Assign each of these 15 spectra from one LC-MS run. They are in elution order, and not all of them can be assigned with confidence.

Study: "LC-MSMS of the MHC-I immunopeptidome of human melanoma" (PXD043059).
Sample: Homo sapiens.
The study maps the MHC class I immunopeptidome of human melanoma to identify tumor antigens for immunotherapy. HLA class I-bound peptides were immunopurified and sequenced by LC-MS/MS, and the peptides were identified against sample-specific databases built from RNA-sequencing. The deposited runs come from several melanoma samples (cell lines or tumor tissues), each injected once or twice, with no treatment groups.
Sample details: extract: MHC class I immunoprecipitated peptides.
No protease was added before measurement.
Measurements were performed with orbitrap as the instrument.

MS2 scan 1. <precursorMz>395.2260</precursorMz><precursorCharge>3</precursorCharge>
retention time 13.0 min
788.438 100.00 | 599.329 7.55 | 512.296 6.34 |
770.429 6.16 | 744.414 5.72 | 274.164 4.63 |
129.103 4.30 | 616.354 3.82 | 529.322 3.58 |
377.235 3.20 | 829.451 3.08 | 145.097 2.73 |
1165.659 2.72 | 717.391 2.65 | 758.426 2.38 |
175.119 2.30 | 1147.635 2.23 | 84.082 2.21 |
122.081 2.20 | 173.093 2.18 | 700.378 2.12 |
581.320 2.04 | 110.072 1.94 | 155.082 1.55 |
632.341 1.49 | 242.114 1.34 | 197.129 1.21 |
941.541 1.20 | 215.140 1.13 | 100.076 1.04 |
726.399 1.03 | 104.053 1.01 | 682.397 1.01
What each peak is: {"y6+": 682.397, "y8+": 941.541, "y1-H2O+": 129.103, "a2+": 215.140, "imm. K-NH3": 84.082, "imm. M": 104.053, "imm. H": 110.072}
Possible peptides:
1. EIMKGNHVKK [60%]
2. none of these [40%]

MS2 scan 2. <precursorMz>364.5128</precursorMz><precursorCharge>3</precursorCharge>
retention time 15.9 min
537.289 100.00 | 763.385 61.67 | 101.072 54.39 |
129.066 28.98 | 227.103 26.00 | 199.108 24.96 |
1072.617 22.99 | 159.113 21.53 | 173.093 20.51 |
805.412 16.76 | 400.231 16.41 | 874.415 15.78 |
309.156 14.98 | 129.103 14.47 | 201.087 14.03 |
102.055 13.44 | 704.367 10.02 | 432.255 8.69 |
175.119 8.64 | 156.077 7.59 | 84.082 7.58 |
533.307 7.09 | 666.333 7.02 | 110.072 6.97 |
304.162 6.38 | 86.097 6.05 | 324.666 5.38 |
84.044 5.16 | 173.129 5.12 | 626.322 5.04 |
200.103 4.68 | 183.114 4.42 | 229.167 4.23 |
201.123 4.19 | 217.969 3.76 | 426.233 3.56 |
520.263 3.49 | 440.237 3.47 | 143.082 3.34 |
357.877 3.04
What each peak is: {"y1+": 156.077, "y3+": 440.237, "y4+": 537.289, "y5+": 666.333, "y6+": 763.385, "b2+": 129.066, "b3+": 200.103, "y4-NH3+": 520.263, "y5-H2O++": 324.666, "y7-H2O+": 874.415, "a2+": 101.072, "int. AA": 143.082, "int. AE-CO": 173.093, "int. EP-CO": 199.108, "int. AE": 201.087, "int. EP": 227.103, "imm. E-H2O": 84.044, "imm. E": 102.055, "imm. H": 110.072}
Possible peptides:
1. GAAEPEPQRH [99%]
Modified residues: none
Share of listed intensity explained: 68%
Order not fixed by the main ion series: G1-A2, Q8-R9

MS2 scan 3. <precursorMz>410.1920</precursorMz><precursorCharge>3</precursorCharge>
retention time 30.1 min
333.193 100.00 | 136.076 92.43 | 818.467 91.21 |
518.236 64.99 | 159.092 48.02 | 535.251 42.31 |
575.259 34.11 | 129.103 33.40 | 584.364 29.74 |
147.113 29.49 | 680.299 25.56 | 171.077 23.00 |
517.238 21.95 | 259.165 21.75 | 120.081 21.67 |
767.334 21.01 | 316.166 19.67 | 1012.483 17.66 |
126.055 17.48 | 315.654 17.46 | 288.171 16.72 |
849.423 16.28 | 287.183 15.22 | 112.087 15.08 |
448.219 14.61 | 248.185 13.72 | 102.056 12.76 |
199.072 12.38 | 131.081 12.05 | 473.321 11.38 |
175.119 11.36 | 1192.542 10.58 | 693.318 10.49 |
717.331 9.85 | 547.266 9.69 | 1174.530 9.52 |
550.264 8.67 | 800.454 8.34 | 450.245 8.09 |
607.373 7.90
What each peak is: {"y1+": 147.113, "y2+": 333.193, "y3+": 448.219, "y4+": 535.251, "y6+": 693.318, "y7+": 849.423, "y8+": 1012.483, "y9++": 550.264, "y1-H2O+": 129.103, "y2-NH3+": 316.166, "y4-H2O+": 517.238, "b2-H2O+": 199.072, "b4-H2O+": 518.236, "b5-H2O+": 575.259, "a1+": 102.056, "imm. R-NH3": 112.087, "imm. Y": 136.076, "imm. W": 159.092}
Possible peptides:
1. ESYRGTSDWK [99%]
Modified residues: none
Share of listed intensity explained: 59%
Order not fixed by the main ion series: G5-T6

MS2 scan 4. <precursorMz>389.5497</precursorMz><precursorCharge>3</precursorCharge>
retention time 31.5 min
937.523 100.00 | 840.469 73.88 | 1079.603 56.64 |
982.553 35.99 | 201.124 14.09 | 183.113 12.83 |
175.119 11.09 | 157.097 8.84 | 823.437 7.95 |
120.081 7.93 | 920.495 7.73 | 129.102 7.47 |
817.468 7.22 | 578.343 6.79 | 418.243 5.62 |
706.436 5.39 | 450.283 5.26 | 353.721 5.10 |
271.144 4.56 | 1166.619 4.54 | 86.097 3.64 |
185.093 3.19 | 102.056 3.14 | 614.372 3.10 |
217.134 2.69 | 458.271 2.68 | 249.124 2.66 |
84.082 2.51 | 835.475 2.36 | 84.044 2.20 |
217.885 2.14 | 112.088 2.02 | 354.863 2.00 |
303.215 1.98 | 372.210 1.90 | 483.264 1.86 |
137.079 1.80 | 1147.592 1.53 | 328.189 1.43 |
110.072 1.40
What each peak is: {"y1+": 175.119, "y2+": 303.215, "y3+": 450.283, "y4+": 578.343, "y5+": 706.436, "y5++": 353.721, "y6+": 835.475, "y6++": 418.243, "y7+": 982.553, "y7+++": 328.189, "y8+": 1079.603, "b2+": 185.093, "y3-NH3++": 217.134, "y6-H2O+": 817.468, "y7-NH3++": 483.264, "a2+": 157.097, "imm. E-H2O": 84.044, "imm. K-NH3": 84.082, "imm. E": 102.056, "imm. R-NH3": 112.088, "imm. F": 120.081}
Possible peptides:
1. SPFEKQFKR [99%]
Modified residues: none
Share of listed intensity explained: 41%
Order not fixed by the main ion series: none

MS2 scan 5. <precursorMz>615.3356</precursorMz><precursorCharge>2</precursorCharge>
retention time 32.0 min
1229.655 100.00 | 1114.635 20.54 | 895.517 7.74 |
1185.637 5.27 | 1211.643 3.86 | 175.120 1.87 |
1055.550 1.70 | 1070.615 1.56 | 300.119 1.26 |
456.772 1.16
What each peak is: {"y1+": 175.120, "y8++": 456.772, "y10+": 1114.635, "b10+": 1055.550, "y8-NH3+": 895.517, "b3-H2O+": 300.119, "p+": 1229.655}
Possible peptides:
1. DTTPTGRIVNR [90%]
Modified residues: none
Share of listed intensity explained: 93%
Order not fixed by the main ion series: P4-N10

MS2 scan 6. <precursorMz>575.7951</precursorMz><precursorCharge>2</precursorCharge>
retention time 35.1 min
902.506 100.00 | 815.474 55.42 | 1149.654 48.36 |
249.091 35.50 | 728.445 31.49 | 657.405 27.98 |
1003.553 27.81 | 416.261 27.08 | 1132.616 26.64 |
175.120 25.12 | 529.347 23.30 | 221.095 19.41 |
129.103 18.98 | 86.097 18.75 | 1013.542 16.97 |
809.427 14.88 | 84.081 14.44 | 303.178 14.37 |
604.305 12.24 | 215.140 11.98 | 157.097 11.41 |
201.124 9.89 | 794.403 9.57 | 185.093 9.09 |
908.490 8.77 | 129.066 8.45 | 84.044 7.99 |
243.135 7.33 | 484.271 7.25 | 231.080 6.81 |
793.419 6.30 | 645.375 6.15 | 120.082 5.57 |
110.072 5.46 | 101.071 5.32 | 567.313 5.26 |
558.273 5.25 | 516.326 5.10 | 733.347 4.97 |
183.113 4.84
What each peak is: {"y1+": 175.120, "y2+": 303.178, "y3+": 416.261, "y4+": 529.347, "y5+": 657.405, "y6+": 728.445, "y7+": 815.474, "y8+": 902.506, "y9+": 1003.553, "b2+": 249.091, "b2-CH4SO+": 185.093, "b2-H2O+": 231.080, "a2+": 221.095, "imm. Q-NH3": 84.044, "imm. L/I": 86.097, "imm. Q": 101.071}
Possible peptides:
1. M[Oxidation]TSSAQIIQR [90%]
Modified residues: oxidation on M1
Share of listed intensity explained: 61%
Order not fixed by the main ion series: none

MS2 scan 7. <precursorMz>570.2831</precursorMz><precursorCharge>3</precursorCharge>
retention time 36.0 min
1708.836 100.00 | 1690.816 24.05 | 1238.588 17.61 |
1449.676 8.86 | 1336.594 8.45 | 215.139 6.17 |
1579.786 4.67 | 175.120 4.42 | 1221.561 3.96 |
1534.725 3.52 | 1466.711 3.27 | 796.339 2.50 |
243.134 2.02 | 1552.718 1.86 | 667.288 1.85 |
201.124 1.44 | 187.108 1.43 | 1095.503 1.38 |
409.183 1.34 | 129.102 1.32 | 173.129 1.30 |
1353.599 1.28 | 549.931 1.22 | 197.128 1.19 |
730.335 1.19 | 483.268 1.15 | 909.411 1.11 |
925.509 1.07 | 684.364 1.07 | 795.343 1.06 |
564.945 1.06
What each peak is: {"y1+": 175.120, "y10+": 1238.588, "y11+": 1353.599, "y12+": 1466.711, "y13+": 1579.786, "b2+": 243.134, "b13+": 1534.725, "y10-NH3+": 1221.561, "y11-NH3+": 1336.594, "y12-NH3+": 1449.676, "a2+": 215.139, "p+": 1708.836}
Possible peptides:
1. EIIDSSTRRMESER [90%]
Modified residues: none
Share of listed intensity explained: 77%
Order not fixed by the main ion series: S5-E13

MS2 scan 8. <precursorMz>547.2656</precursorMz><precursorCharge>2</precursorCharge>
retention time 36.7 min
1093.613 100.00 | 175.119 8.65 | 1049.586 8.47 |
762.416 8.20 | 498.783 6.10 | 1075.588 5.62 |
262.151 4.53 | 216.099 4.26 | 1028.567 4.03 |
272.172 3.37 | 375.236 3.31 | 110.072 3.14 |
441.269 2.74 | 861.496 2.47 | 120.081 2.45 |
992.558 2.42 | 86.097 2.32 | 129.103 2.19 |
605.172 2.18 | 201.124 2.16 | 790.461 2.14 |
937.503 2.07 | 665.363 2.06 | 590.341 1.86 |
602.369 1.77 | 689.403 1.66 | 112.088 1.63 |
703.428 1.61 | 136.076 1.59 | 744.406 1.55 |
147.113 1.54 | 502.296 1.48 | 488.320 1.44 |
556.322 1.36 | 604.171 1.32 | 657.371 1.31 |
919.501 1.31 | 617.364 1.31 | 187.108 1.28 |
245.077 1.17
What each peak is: {"y1+": 147.113, "y4+": 502.296, "y5+": 665.363, "y6+": 762.416, "b2+": 245.077, "y1-H2O+": 129.103, "imm. L/I": 86.097, "imm. Y": 136.076}
Possible peptides:
1. EDSPYQNIK [90%]
Modified residues: none
Share of listed intensity explained: 10%
Order not fixed by the main ion series: E1-D2, Q6-I8

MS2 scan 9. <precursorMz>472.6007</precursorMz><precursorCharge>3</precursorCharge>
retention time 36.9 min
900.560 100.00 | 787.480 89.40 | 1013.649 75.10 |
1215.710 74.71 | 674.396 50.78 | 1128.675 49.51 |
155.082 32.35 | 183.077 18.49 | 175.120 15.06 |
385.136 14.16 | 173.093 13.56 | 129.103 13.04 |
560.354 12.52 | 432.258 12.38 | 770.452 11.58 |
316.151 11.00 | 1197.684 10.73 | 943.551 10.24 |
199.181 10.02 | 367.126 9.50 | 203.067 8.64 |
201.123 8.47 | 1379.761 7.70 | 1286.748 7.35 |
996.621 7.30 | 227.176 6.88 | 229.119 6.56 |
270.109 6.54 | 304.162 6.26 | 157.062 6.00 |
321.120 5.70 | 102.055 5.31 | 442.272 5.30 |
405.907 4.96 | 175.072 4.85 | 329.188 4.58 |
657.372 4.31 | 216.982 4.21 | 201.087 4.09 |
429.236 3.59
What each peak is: {"y1+": 175.120, "y2+": 304.162, "y3+": 432.258, "y4+": 560.354, "y5+": 674.396, "y6+": 787.480, "y7+": 900.560, "y8+": 1013.649, "y9+": 1128.675, "y10+": 1215.710, "y10+++": 405.907, "y11+": 1286.748, "b2+": 201.087, "y5-NH3+": 657.372, "y5-NH3++": 329.188, "y6-NH3+": 770.452, "y7-NH3++": 442.272, "y8-NH3+": 996.621, "b2-H2O+": 183.077, "b3-H2O+": 270.109, "b4-H2O+": 385.136, "a1+": 102.055, "a2+": 173.093, "int. SD-CO": 175.072, "int. LL-CO": 199.181, "int. DL-CO": 201.123, "int. SD": 203.067, "int. LL": 227.176, "int. DL": 229.119, "int. SDL": 316.151, "int. SDLL": 429.236}
Possible peptides:
1. EASDLLLNKKER [99%]
Modified residues: none
Share of listed intensity explained: 87%
Order not fixed by the main ion series: none

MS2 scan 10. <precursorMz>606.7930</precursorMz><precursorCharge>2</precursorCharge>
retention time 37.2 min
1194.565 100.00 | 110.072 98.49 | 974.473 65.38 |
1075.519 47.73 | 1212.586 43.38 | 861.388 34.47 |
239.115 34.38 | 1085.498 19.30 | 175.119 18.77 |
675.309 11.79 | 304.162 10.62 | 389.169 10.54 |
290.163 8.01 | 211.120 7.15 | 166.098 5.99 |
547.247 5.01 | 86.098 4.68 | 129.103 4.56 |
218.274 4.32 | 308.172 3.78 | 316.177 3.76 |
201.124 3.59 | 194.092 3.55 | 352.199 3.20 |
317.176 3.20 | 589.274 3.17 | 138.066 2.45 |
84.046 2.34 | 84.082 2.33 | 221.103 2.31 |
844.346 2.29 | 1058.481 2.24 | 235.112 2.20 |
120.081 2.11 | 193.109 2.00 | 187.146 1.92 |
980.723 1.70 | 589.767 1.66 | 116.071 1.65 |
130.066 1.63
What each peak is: {"y1+": 175.119, "y2+": 304.162, "y4+": 547.247, "y5+": 675.309, "y6+": 861.388, "y7+": 974.473, "y8+": 1075.519, "b2+": 239.115, "b3+": 352.199, "b2-H2O+": 221.103, "a2+": 211.120, "p+": 1212.586, "imm. E-H2O": 84.046, "imm. L/I": 86.098, "imm. H": 110.072}
Possible peptides:
1. HTLWQNEER [99%]
Modified residues: none
Share of listed intensity explained: 66%
Order not fixed by the main ion series: N6-E7

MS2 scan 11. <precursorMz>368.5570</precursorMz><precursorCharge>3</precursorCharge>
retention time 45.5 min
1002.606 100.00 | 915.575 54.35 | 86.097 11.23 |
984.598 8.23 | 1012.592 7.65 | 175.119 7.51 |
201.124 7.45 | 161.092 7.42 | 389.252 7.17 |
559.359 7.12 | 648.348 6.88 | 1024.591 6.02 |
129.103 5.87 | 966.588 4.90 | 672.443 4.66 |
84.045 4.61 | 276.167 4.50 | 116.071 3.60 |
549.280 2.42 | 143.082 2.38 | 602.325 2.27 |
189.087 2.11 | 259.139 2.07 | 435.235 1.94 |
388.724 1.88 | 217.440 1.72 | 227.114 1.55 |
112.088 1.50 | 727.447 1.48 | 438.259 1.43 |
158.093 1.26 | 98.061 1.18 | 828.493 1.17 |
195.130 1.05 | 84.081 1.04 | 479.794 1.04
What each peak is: {"y1+": 175.119, "y2+": 276.167, "y3+": 389.252, "y3++": 195.130, "y5+": 559.359, "y6+": 672.443, "y8+": 915.575, "y9+": 1002.606, "b2+": 189.087, "b6+": 602.325, "b8+": 828.493, "y1-NH3+": 158.093, "y2-NH3+": 259.139, "y9-H2O+": 984.598, "a2+": 161.092, "imm. L/I": 86.097, "imm. R-NH3": 112.088}
Possible peptides:
1. TSSRIGLLTR [99%]
Modified residues: none
Share of listed intensity explained: 77%
Order not fixed by the main ion series: S3-R4

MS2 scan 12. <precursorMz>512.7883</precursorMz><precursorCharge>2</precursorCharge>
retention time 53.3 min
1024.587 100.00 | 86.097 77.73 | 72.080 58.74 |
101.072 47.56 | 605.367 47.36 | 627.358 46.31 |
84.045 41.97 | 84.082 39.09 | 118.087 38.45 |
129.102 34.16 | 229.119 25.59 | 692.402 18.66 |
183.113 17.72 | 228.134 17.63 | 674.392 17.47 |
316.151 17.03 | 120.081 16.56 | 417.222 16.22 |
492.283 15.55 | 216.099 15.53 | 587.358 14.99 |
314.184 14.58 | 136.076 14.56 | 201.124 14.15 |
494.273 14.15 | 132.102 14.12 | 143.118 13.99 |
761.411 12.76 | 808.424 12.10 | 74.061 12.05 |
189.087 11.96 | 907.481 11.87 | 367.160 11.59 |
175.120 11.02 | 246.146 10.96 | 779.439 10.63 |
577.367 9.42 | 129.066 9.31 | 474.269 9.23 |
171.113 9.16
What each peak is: {"y1+": 118.087, "y2+": 246.146, "b4+": 492.283, "b5+": 605.367, "b6+": 692.402, "b7+": 779.439, "y2-H2O+": 228.134, "y2-NH3+": 229.119, "y3-NH3+": 316.151, "b4-H2O+": 474.269, "b5-H2O+": 587.358, "b6-H2O+": 674.392, "int. SI-H2O": 183.113, "int. SI": 201.124, "int. SQ": 216.099, "imm. V": 72.080, "imm. Q-NH3": 84.045, "imm. K-NH3": 84.082, "imm. L/I": 86.097, "imm. Q": 101.072, "imm. Y": 136.076}
Possible peptides:
1. KLYSISSQV [99%]
Modified residues: none
Share of listed intensity explained: 60%
Order not fixed by the main ion series: K1-S4

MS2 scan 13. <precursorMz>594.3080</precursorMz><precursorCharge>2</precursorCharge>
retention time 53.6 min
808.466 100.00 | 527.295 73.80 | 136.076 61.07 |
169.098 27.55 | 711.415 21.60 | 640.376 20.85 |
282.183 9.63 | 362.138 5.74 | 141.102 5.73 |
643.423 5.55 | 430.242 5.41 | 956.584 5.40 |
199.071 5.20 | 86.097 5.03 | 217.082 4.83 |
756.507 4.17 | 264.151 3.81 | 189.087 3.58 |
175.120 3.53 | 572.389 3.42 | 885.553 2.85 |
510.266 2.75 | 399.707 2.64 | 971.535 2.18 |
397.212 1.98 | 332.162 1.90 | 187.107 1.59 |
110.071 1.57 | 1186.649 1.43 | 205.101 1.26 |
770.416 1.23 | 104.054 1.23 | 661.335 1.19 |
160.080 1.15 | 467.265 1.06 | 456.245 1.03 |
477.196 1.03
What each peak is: {"y1+": 175.120, "y4+": 430.242, "y5+": 527.295, "y5++": 264.151, "y6+": 640.376, "y7+": 711.415, "y8+": 808.466, "y9+": 971.535, "b2+": 217.082, "b4+": 477.196, "y5-NH3+": 510.266, "b2-H2O+": 199.071, "b3-H2O+": 362.138, "a2+": 189.087, "int. PA-CO": 141.102, "int. PA": 169.098, "int. PAL": 282.183, "int. YPA": 332.162, "imm. L/I": 86.097, "imm. Y": 136.076}
Possible peptides:
1. DTYPALPPSAR [99%]
Modified residues: none
Share of listed intensity explained: 90%
Order not fixed by the main ion series: D1-T2, P8-A10

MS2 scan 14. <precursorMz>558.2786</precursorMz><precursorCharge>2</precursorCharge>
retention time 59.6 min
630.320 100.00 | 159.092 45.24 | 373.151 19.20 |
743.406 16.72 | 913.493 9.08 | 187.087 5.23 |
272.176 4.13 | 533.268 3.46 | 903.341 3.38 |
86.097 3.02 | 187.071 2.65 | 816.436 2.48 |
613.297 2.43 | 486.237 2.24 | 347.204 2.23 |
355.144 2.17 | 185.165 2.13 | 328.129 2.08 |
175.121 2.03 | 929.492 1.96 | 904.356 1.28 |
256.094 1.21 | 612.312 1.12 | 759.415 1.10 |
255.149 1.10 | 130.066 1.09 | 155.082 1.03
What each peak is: {"y1+": 175.121, "y3+": 347.204, "y5+": 533.268, "y6+": 630.320, "y7+": 743.406, "y8+": 929.492, "b2+": 187.071, "b3+": 373.151, "b4+": 486.237, "y6-H2O+": 612.312, "y6-NH3+": 613.297, "b3-H2O+": 355.144, "int. PG": 155.082, "imm. L/I": 86.097, "imm. W": 159.092}
Possible peptides:
1. DAWLPGEATR [99%]
Modified residues: none
Share of listed intensity explained: 86%
Order not fixed by the main ion series: D1-A2, G6-E7, A8-T9

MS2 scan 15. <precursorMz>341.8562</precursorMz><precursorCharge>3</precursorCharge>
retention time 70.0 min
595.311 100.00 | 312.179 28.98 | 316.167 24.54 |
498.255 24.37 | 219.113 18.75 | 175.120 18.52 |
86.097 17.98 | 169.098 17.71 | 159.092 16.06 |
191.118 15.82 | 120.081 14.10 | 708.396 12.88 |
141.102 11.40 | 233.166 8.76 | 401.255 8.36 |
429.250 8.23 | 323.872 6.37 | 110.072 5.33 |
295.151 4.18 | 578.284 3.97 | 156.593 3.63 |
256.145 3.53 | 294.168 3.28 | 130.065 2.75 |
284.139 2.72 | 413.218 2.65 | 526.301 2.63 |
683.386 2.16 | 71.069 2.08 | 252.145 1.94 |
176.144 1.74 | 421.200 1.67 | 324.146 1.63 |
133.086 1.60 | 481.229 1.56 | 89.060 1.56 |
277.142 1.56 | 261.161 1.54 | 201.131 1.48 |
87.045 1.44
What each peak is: {"y1+": 175.120, "y2+": 312.179, "y2++": 156.593, "y3+": 498.255, "y4+": 595.311, "y5+": 708.396, "b2+": 169.098, "b3+": 316.167, "b4+": 429.250, "b5+": 526.301, "y2-H2O+": 294.168, "y2-NH3+": 295.151, "y3-NH3+": 481.229, "y4-NH3+": 578.284, "a2+": 141.102, "a4+": 401.255, "int. AF-CO": 191.118, "int. AF": 219.113, "int. FL-CO": 233.166, "int. PW-CO": 256.145, "int. FL": 261.161, "int. PW": 284.139, "int. WH": 324.146, "int. PWH": 421.200, "imm. L/I": 86.097, "imm. H": 110.072, "imm. F": 120.081, "imm. W": 159.092}
Possible peptides:
1. PAFLPWHR [99%]
Modified residues: none
Share of listed intensity explained: 93%
Order not fixed by the main ion series: P1-A2